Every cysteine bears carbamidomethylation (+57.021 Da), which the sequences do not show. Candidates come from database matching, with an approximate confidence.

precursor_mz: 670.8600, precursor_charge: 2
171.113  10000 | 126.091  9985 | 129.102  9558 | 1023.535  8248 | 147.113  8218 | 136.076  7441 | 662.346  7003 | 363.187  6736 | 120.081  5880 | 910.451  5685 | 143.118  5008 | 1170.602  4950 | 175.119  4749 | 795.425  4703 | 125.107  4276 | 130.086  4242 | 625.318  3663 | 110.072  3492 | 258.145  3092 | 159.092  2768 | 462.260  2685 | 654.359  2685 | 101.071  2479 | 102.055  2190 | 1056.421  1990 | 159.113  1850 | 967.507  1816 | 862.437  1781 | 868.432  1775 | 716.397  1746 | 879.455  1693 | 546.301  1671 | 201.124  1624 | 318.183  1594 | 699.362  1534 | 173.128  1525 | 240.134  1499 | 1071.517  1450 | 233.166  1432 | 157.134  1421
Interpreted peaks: 147.11: y1 +K | 363.19: y3 +SE | 462.26: y4 +V | 625.32: y5 +Y | 795.43: y7 +GI | 910.45: y8 +D | 1023.54: y9 +L | 1170.60: y10 +F | 171.11: b1 +[Acetyl]-K | 318.18: b2 +F | 716.40: b6 | 879.46: b7 +Y | 129.10: y1-H2O | 130.09: y1-NH3 | 258.15: y2-H2O | 862.44: b7-NH3 | 143.12: a1 | 662.35: p-NH3²⁺ | 102.06: imm E | 120.08: imm F | 136.08: imm Y
Best hit: [Acetyl]-KFLDGIYVSEK
Assignment confidence: confident
Modifications: acetylation on the N-terminus
Cleavages seen: 8 of 10
Source protein: Large ribosomal subunit protein uL6 (RPL9, P32969)
Organism: Homo sapiens
Order taken from the database: G5-I6, S9-E10

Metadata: The biological source of the sample is Homo sapiens. Cells lysed in SDS buffer, briefly run on NuPAGE gel, in-gel trypsin digestion; nanoACQUITY UPLC BEH C18 245 min gradient, Q Exactive Plus or HF, top-20 DDA; MaxQuant LFQ. Experimental condition: strain: OVISE; material: cultured cells; genotype: ARID1A mutant with tet-inducible wild-type ARID1A; treatment: doxycycline (ARID1A induction); dose: 1 µg/ml; time: 96 h; medium: RPMI 1640 with 10% fetal calf serum. Protease: trypsin. Ion dissociation was performed by HCD.